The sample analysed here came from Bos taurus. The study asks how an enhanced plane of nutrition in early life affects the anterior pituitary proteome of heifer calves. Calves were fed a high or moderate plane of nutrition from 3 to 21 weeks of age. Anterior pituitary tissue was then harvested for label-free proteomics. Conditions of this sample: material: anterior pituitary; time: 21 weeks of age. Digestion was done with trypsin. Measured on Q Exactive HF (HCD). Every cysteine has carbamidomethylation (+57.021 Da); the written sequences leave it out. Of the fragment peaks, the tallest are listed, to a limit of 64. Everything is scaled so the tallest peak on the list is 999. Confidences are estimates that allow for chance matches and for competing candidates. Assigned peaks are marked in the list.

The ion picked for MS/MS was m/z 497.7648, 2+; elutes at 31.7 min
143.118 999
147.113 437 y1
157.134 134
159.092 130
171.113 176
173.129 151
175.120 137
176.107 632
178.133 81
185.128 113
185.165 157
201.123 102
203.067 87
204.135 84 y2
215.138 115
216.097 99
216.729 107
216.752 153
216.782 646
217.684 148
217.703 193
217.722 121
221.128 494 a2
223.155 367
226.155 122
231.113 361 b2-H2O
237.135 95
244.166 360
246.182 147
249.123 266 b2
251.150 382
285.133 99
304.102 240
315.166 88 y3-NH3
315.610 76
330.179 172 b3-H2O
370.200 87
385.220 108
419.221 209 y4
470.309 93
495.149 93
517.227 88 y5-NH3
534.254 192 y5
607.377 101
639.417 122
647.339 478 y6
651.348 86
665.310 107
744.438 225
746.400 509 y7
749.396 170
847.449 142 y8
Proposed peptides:
  FTVLDSQGK | 0.99
Chemical formula: C44H71N11O15
Monoisotopic mass: 993.5131 Da
Share of listed intensity explained: 32%
Backbone bonds with an ion: 7 of 8
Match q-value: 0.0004
Protein's organism: Bos taurus
Stretches of unproven order: S6-Q7